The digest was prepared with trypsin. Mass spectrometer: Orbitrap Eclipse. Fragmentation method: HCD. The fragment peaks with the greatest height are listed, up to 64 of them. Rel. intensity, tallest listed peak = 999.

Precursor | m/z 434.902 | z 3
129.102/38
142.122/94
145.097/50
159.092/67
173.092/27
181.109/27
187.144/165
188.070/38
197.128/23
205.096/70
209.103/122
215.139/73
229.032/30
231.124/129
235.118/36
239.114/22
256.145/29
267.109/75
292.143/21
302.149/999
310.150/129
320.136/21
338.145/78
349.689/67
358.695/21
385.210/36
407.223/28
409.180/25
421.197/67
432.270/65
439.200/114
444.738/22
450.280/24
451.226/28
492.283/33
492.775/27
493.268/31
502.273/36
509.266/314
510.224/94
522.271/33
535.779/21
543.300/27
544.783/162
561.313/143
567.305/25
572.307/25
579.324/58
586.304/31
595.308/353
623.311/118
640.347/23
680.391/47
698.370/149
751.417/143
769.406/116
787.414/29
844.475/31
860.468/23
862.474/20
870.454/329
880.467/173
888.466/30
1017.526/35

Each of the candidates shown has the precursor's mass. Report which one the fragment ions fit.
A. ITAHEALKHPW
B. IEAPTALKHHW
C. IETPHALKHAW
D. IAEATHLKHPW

A, peptide ITAHEALKHPW. Compare the matched b and y ions: 12 for A, 2 for B, 3 for C and 8 for D.

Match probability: 99%
Fragment annotation:
  205.096 y1
  302.149 y2
  567.305 y4
  680.391 y5
  751.417 y6
  880.467 y7
  1017.526 y8
  509.266 y8²⁺
  544.783 y9²⁺
  595.308 y10²⁺
  215.139 b2
  623.311 b6
  421.197 y3-H2O
  535.779 y9-H2O²⁺
  586.304 y10-H2O²⁺
  197.128 b2-H2O
  187.144 a2
  145.097 int(TA-CO)
  173.092 int(TA)
  181.109 int(AH-CO)
  209.103 int(AH)
  235.118 int(HP)
  239.114 int(HE-CO)
  267.109 int(HE)
  310.150 int(TAH)
  320.136 int(AHE-H2O)
  338.145 int(AHE)
  409.180 int(AHEA)
  450.280 int(ALKH)
  451.226 int(HEAL)
  159.092 imm. W